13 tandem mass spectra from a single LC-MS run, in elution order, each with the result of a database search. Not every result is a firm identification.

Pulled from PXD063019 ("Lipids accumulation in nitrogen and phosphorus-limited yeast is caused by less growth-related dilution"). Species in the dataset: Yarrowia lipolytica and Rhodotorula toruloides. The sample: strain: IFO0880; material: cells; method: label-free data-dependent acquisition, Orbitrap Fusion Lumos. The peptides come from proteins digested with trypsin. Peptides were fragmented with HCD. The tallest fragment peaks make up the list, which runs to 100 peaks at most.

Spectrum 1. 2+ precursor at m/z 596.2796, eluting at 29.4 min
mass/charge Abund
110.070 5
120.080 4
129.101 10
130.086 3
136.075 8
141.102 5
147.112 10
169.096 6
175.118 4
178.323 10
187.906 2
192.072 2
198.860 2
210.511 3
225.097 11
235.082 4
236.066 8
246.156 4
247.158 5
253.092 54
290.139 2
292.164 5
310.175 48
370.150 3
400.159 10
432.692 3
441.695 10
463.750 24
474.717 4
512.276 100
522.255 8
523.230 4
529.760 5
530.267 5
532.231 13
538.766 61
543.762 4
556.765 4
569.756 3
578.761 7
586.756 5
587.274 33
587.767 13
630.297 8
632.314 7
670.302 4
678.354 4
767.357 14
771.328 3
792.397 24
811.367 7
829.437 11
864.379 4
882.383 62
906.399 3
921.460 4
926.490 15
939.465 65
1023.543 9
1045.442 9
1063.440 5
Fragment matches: 147.11 -> y1 +K; 310.18 -> y2 +Y; 522.26 -> y4 +PD; 678.35 -> y5 +R; 792.40 -> y6 +N; 939.47 -> y7 +F; 538.77 -> y8^2 +H; 253.09 -> b2 +DH; 400.16 -> b3 +F; 670.30 -> b5 +NR; 767.36 -> b6 +P; 882.38 -> b7 +D; 441.70 -> b7^2; 1045.44 -> b8 +Y; 523.23 -> b8^2; 129.10 -> y1-H2O; 130.09 -> y1-NH3; 292.16 -> y2-H2O; 921.46 -> y7-H2O; 529.76 -> y8-H2O^2; 235.08 -> b2-H2O; 864.38 -> b7-H2O; 432.69 -> b7-H2O^2; 225.10 -> a2; 587.27 -> p-H2O^2; 587.77 -> p-NH3^2; 110.07 -> H immonium; 120.08 -> F immonium; 136.08 -> Y immonium; 530.27 -> y8-H2O^2 isotope
Suggested sequence: DHFNRPDYK
Match confidence: almost certain, 99%

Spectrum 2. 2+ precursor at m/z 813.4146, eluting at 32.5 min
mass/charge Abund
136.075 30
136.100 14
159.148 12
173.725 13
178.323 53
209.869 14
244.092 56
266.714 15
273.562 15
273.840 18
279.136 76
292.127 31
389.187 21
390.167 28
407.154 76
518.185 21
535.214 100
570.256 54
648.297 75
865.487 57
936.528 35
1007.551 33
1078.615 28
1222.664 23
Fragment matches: 865.49 -> y9; 936.53 -> y10 +A; 1007.55 -> y11 +A; 1078.62 -> y12 +A; 1222.66 -> y14 +GS
Suggested sequence: SASSAGSAAAPVAAAPSPR
Match confidence: highly likely, 90%

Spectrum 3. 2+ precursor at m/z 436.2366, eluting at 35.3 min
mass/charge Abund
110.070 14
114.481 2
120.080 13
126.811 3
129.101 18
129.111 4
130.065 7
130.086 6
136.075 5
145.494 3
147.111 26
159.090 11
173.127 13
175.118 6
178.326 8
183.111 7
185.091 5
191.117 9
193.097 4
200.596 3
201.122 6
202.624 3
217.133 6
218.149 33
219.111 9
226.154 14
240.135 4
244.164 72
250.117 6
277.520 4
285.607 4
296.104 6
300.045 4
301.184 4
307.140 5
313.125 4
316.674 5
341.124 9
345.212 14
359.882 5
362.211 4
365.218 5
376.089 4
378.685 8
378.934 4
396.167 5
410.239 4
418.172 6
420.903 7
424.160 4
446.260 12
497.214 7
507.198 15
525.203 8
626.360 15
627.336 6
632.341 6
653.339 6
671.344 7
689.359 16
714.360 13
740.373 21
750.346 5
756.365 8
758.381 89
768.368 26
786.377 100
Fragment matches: 147.11 -> y1 +K; 244.16 -> y2 +P; 345.21 -> y3 +T; 446.26 -> y4 +T; 632.34 -> y5 +W; 316.67 -> y5^2; 689.36 -> y6 +G; 758.38 -> y7 +S[-18.0106]; 183.11 -> b2 +IS[-18.0106]; 240.14 -> b3 +G; 129.10 -> y1-H2O; 130.09 -> y1-NH3; 226.15 -> y2-H2O; 671.34 -> y6-H2O; 740.37 -> y7-H2O; 159.09 -> W immonium
Suggested sequence: IS[-18.0106]GWTTPK
Match confidence: highly likely, 85%
Other possibilities: anything else - less likely, 15%

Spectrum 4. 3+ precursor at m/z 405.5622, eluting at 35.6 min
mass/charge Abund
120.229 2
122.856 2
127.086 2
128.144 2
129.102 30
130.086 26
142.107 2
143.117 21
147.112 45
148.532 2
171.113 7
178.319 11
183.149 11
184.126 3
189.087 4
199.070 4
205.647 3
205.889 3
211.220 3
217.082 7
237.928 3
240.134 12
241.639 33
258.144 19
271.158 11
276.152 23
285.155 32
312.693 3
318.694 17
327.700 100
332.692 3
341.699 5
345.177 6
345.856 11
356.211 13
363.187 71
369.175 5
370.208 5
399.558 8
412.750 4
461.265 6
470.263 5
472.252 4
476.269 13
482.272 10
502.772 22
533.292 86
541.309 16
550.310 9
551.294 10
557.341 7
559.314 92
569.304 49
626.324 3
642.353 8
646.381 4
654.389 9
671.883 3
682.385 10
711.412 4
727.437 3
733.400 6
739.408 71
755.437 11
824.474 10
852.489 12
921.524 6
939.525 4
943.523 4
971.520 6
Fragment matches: 147.11 -> y1 +K; 276.15 -> y2 +E; 363.19 -> y3 +S; 476.27 -> y4 +I; 533.29 -> y5 +G; 646.38 -> y6 +L; 502.77 -> y9^2 +RDS; 559.31 -> y10^2 +L; 184.13 -> b3^2 +PLR; 482.27 -> b4 +D; 241.64 -> b4^2; 569.30 -> b5 +S; 285.16 -> b5^2; 682.39 -> b6 +L; 341.70 -> b6^2; 739.41 -> b7 +G; 370.21 -> b7^2; 852.49 -> b8 +I; 939.53 -> b9 +S; 470.26 -> b9^2; 129.10 -> y1-H2O; 130.09 -> y1-NH3; 258.14 -> y2-H2O; 345.18 -> y3-H2O; 550.31 -> y10-H2O^2; 551.29 -> b5-H2O; 332.69 -> b6-H2O^2; 461.27 -> b9-H2O^2; 183.15 -> a2; 541.31 -> a5; 654.39 -> a6; 711.41 -> a7; 399.56 -> p-H2O^3; 143.12 -> internal LG-CO; 171.11 -> internal LG; 189.09 -> internal SE-CO; 199.07 -> internal SE-H2O; 217.08 -> internal SE; 472.25 -> internal LRDS
Suggested sequence: PLRDSLGISEK
Match confidence: almost certain, 99%

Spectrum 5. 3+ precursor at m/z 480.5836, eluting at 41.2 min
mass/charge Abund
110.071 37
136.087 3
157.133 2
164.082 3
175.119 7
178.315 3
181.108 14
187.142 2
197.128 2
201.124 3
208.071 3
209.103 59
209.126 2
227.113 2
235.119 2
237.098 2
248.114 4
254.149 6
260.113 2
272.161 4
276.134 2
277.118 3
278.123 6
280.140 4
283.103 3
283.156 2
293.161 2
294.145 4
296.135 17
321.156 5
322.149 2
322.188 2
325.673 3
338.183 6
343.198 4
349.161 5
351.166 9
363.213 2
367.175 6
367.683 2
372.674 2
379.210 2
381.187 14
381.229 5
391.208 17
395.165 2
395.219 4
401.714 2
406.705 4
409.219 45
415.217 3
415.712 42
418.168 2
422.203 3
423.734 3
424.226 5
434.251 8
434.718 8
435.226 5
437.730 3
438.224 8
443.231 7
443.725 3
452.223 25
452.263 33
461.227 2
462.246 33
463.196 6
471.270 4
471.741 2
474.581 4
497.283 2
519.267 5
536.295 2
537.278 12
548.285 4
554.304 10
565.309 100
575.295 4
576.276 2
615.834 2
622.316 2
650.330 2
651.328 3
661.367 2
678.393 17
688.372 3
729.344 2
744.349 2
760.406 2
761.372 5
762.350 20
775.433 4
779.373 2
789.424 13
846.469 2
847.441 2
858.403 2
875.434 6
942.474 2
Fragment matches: 175.12 -> y1 +R; 338.18 -> y2 +Y; 452.22 -> y3 +N; 565.31 -> y4 +I; 283.16 -> y4^2; 678.39 -> y5 +I; 789.42 -> y6 +Q[-17.0265]; 395.22 -> y6^2; 209.10 -> b2 +HA; 296.14 -> b3 +S; 409.22 -> b4 +L; 537.28 -> b6 +AG; 651.33 -> b7 +N; 762.35 -> b8 +Q[-17.0265]; 875.43 -> b9 +I; 438.22 -> b9^2; 321.16 -> y2-NH3; 548.29 -> y4-NH3; 661.37 -> y5-NH3; 443.73 -> y7-NH3^2; 278.12 -> b3-H2O; 391.21 -> b4-H2O; 462.25 -> b5-H2O; 519.27 -> b6-H2O; 744.35 -> b8-H2O; 372.67 -> b8-H2O^2; 858.40 -> b9-NH3; 181.11 -> a2; 847.44 -> a9; 474.58 -> p-H2O^3; 201.12 -> internal SL; 254.15 -> internal ASL-H2O; 272.16 -> internal ASL; 283.10 -> internal GNQ[-17.0265]; 343.20 -> internal ASLA; 110.07 -> H immonium
Suggested sequence: HASLAGNQ[-17.0265]IINYR
Match confidence: more likely than not, 65%
Other possibilities: HASLAGN[-17.0265]QIINYR - less likely, 10%; anything else - less likely, 25%
These differ only in where the modification sits.

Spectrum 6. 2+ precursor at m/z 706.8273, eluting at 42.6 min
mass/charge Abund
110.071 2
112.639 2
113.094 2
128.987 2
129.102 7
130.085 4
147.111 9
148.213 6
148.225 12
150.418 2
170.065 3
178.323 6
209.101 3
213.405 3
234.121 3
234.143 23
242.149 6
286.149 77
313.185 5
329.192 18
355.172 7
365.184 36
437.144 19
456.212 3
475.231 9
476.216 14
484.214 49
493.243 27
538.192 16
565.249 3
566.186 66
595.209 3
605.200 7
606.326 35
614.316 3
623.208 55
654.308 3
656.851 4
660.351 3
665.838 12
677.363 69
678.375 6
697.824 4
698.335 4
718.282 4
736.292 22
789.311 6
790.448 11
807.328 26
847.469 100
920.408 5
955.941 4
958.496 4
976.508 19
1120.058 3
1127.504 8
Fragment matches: 147.11 -> y1 +K; 234.14 -> y2 +S; 365.18 -> y3 +M; 493.24 -> y4 +Q; 606.33 -> y5 +L; 677.36 -> y6 +A; 790.45 -> y7 +L; 847.47 -> y8 +G; 976.51 -> y9 +E; 1127.50 -> y10 +C[+47.9847]; 286.15 -> b2 +RE; 437.14 -> b3 +C[+47.9847]; 566.19 -> b4 +E; 623.21 -> b5 +G; 736.29 -> b6 +L; 807.33 -> b7 +A; 920.41 -> b8 +L; 129.10 -> y1-H2O; 130.09 -> y1-NH3; 475.23 -> y4-H2O; 476.22 -> y4-NH3; 958.50 -> y9-H2O; 605.20 -> b5-H2O; 718.28 -> b6-H2O; 789.31 -> b7-H2O; 538.19 -> a4; 595.21 -> a5; 697.82 -> p-H2O^2; 242.15 -> internal LQ; 313.19 -> internal ALQ
Suggested sequence: REC[+47.9847]EGLALQMSK
Match confidence: highly likely, 85%
Other possibilities: anything else - less likely, 15%

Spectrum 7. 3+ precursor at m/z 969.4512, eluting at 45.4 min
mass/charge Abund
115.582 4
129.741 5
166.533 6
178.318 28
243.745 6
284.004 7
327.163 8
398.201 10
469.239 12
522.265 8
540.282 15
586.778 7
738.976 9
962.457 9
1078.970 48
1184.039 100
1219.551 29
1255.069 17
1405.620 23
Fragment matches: 1405.62 -> y13; 1078.97 -> y21^2; 1184.04 -> y23^2 +PL; 1219.55 -> y24^2 +A; 1255.07 -> y25^2 +A; 327.16 -> b3 +PTQ; 398.20 -> b4 +A; 469.24 -> b5 +A; 540.28 -> b6 +A; 522.27 -> b6-H2O
Suggested sequence: PTQAAAPLPASSSQGHPALSEAEEGDMEK
Match confidence: about even, 60%
Other possibilities: anything else - about even, 40%

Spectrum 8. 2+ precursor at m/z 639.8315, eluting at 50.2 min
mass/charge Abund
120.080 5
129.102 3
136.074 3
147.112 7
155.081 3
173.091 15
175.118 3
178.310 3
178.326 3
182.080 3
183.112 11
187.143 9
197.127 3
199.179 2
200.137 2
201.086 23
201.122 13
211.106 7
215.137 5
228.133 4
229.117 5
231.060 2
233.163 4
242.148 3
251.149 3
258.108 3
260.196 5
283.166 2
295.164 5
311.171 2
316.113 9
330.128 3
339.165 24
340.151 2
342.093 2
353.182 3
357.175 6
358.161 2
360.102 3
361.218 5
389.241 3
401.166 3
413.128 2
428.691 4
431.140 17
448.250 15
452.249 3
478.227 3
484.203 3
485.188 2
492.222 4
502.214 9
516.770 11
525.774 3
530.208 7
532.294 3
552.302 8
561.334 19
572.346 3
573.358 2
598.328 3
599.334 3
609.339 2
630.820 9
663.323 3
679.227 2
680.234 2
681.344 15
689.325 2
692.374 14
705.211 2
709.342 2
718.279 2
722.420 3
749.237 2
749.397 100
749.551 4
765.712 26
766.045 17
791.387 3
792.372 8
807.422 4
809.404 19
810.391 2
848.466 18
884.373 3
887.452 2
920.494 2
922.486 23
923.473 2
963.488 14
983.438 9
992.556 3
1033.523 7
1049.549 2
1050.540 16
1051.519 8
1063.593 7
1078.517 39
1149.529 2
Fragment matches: 147.11 -> y1 +K; 260.20 -> y2 +I; 389.24 -> y3 +E; 552.30 -> y4 +Y; 681.34 -> y5 +E; 809.40 -> y6 +Q; 922.49 -> y7 +L; 1050.54 -> y8 +Q; 525.77 -> y8^2; 229.12 -> b2 +Q[+0.9840]V; 357.18 -> b3 +Q; 598.33 -> b5 +LQ; 129.10 -> y1-H2O; 663.32 -> y5-H2O; 791.39 -> y6-H2O; 792.37 -> y6-NH3; 1033.52 -> y8-NH3; 516.77 -> y8-H2O^2; 211.11 -> b2-H2O; 339.17 -> b3-H2O; 340.15 -> b3-NH3; 452.25 -> b4-H2O; 709.34 -> b6-H2O; 201.12 -> a2; 630.82 -> p-H2O^2; 136.07 -> Y immonium
Suggested sequence: Q[+0.9840]VQLQEYEIK
Match confidence: almost certain, 99%

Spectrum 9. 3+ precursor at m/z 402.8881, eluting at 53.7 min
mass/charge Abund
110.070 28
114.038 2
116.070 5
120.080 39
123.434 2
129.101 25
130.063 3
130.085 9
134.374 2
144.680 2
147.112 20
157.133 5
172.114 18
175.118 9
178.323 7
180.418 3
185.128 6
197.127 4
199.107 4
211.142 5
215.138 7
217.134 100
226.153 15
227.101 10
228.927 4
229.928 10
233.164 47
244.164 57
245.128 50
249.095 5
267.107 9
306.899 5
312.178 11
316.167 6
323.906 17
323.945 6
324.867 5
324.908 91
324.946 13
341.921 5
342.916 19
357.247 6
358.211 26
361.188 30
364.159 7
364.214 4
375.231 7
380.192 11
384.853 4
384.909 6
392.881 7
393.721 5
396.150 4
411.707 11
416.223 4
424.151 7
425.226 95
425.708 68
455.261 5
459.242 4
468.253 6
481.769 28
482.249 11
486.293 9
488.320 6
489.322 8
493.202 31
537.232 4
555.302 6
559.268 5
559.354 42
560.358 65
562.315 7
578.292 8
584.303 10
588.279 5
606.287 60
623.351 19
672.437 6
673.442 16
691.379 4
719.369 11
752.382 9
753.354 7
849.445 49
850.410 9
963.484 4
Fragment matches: 147.11 -> y1 +K; 244.16 -> y2 +P; 357.25 -> y3 +I; 486.29 -> y4 +E; 623.35 -> y5 +H; 312.18 -> y5^2; 752.38 -> y6 +E; 849.45 -> y7 +P; 425.23 -> y7^2; 481.77 -> y8^2 +L; 555.30 -> y9^2 +F; 245.13 -> b2 +PF; 358.21 -> b3 +L; 455.26 -> b4 +P; 584.30 -> b5 +E; 361.19 -> b6^2 +H; 850.41 -> b7 +E; 425.71 -> b7^2; 963.48 -> b8 +I; 482.25 -> b8^2; 129.10 -> y1-H2O; 130.09 -> y1-NH3; 226.15 -> y2-H2O; 416.22 -> y7-H2O^2; 217.13 -> a2; 199.11 -> internal PE-CO; 211.14 -> internal LP; 227.10 -> internal PE; 249.10 -> internal EH-H2O; 267.11 -> internal EH; 364.16 -> internal PEH; 380.19 -> internal HEI; 396.15 -> internal EHE; 493.20 -> internal PEHE; 606.29 -> internal PEHEI; 110.07 -> H immonium; 120.08 -> F immonium
Suggested sequence: PFLPEHEIPK
Match confidence: about even, 50%
Other possibilities: PFLPEHELPK - about even, 50%
These differ only by I and L, which have the same mass.

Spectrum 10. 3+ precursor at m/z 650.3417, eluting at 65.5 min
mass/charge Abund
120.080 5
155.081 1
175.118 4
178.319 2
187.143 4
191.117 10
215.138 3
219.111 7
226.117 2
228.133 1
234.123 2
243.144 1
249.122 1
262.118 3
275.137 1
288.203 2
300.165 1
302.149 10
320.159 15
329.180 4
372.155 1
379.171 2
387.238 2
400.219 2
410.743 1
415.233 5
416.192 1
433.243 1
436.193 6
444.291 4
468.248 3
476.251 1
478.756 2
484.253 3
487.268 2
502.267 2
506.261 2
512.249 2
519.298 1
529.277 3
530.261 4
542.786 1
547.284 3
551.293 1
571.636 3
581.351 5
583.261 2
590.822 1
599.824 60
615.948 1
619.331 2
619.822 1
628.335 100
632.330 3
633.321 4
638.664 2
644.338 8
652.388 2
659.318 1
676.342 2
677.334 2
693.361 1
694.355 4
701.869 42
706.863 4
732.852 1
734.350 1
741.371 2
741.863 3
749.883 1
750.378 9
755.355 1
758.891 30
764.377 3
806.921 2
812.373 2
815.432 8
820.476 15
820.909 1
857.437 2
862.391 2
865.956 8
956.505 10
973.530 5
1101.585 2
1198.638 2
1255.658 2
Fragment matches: 175.12 -> y1 +R; 288.20 -> y2 +L; 444.29 -> y4 +GV; 581.35 -> y5 +H; 652.39 -> y6 +A; 820.48 -> y8 +PA; 410.74 -> y8^2; 973.53 -> y9 +H[+15.9949]; 487.27 -> y9^2; 1101.59 -> y10 +Q; 551.29 -> y10^2; 1198.64 -> y11 +P; 599.82 -> y11^2; 1255.66 -> y12 +G; 628.34 -> y12^2; 701.87 -> y13^2 +F; 758.89 -> y14^2 +N; 815.43 -> y15^2 +L; 865.96 -> y16^2 +T; 219.11 -> b2 +AF; 320.16 -> b3 +T; 433.24 -> b4 +L; 547.28 -> b5 +N; 694.36 -> b6 +F; 956.51 -> y9-NH3; 478.76 -> y9-NH3^2; 542.79 -> y10-NH3^2; 619.82 -> y12-NH3^2; 693.36 -> y13-NH3^2; 750.38 -> y14-NH3^2; 806.92 -> y15-NH3^2; 857.44 -> y16-NH3^2; 302.15 -> b3-H2O; 415.23 -> b4-H2O; 529.28 -> b5-H2O; 530.26 -> b5-NH3; 676.34 -> b6-H2O; 677.33 -> b6-NH3; 734.35 -> b7-NH3; 191.12 -> a2; 644.34 -> p-H2O^3; 155.08 -> internal GP; 187.14 -> internal TL-CO; 215.14 -> internal TL; 226.12 -> internal PQ; 228.13 -> internal LN; 234.12 -> internal NF-CO; 249.12 -> internal FT; 262.12 -> internal NF; 329.18 -> internal TLN; 379.17 -> internal PQH[+15.9949]; 416.19 -> internal NFGP; 436.19 -> internal GPQH[+15.9949]; 476.25 -> internal FTLN; 120.08 -> F immonium
Suggested sequence: AFTLNFGPQH[+15.9949]PAAHGVLR
Match confidence: highly likely, 90%

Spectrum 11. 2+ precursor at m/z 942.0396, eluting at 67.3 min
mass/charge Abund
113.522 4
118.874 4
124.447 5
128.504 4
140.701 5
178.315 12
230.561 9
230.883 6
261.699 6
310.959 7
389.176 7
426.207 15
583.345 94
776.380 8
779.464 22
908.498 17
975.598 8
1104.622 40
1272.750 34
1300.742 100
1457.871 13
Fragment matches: 583.35 -> y5; 779.46 -> y7 +PV; 975.60 -> y9 +PV; 1457.87 -> y15; 426.21 -> b4; 908.50 -> b10; 1104.62 -> b12 +PV; 1300.74 -> b14 +PV; 1272.75 -> a14
Suggested sequence: RGPDAVVAAAPVPVPPELK
Match confidence: about even, 60%
Other possibilities: anything else - about even, 40%

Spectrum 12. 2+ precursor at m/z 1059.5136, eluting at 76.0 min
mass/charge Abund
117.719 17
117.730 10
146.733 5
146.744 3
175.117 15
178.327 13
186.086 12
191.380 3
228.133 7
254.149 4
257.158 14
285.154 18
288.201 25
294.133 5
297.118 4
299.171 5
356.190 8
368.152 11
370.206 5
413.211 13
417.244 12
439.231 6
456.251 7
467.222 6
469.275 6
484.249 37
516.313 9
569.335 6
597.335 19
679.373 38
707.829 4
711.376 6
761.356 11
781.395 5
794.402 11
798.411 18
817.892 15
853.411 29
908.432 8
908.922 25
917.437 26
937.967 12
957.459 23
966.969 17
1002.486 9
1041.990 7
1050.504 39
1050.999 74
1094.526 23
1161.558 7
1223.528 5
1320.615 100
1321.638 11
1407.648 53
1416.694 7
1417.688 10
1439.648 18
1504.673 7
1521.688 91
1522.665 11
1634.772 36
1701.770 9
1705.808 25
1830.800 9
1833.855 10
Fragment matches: 175.12 -> y1 +R; 288.20 -> y2 +L; 417.24 -> y3 +E; 516.31 -> y4 +V; 679.37 -> y5 +Y; 794.40 -> y6 +D; 957.46 -> y7 +Y; 1094.53 -> y8 +H; 1320.62 -> y10 +PE; 1407.65 -> y11 +S; 1521.69 -> y12 +N; 761.36 -> y12^2; 1634.77 -> y13 +I; 817.89 -> y13^2; 1705.81 -> y14 +A; 853.41 -> y14^2; 1833.86 -> y15 +Q; 917.44 -> y15^2; 966.97 -> y16^2 +V; 1002.49 -> y17^2 +A; 186.09 -> b3 +GGA; 285.15 -> b4 +V; 413.21 -> b5 +Q; 484.25 -> b6 +A; 597.34 -> b7 +I; 711.38 -> b8 +N; 798.41 -> b9 +S; 1161.56 -> b12 +PEH; 1439.65 -> b14 +YD; 1701.77 -> b16 +YV; 1830.80 -> b17 +E; 1504.67 -> y12-NH3; 908.43 -> y15-H2O^2; 908.92 -> y15-NH3^2; 467.22 -> b6-NH3; 257.16 -> a4; 456.25 -> a6; 569.34 -> a7; 1050.50 -> p-H2O^2; 1051.00 -> p-NH3^2; 228.13 -> internal VQ; 299.17 -> internal AVQ; 356.19 -> internal GAVQ; 370.21 -> internal AVQA
Suggested sequence: GGAVQAINSPEHYDYVELR
Match confidence: almost certain, 99%

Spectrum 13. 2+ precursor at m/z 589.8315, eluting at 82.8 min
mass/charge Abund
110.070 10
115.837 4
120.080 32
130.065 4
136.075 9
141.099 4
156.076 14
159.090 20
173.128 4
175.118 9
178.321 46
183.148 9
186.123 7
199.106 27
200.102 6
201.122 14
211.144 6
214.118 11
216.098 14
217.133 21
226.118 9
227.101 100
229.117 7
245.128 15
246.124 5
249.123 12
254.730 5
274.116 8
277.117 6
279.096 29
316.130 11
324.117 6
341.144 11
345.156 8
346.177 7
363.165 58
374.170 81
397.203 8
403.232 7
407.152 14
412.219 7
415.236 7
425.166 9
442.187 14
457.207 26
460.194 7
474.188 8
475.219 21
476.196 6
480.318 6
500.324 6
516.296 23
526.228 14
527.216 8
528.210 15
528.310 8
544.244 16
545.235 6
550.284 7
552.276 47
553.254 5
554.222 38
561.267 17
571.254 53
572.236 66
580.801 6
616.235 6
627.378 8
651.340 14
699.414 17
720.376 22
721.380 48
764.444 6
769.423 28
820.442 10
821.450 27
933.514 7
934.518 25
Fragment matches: 156.08 -> y1 +H; 552.28 -> y5; 651.34 -> y6 +V; 764.44 -> y7 +L; 821.45 -> y8 +G; 934.52 -> y9 +L; 516.30 -> y10^2 +P; 245.13 -> b2 +FP; 415.24 -> b4 +LG; 528.31 -> b5 +L; 627.38 -> b6 +V; 217.13 -> a2; 500.32 -> a5; 110.07 -> H immonium; 120.08 -> F immonium
Suggested sequence: FPLGLVPGLEH
Match confidence: almost certain, 99%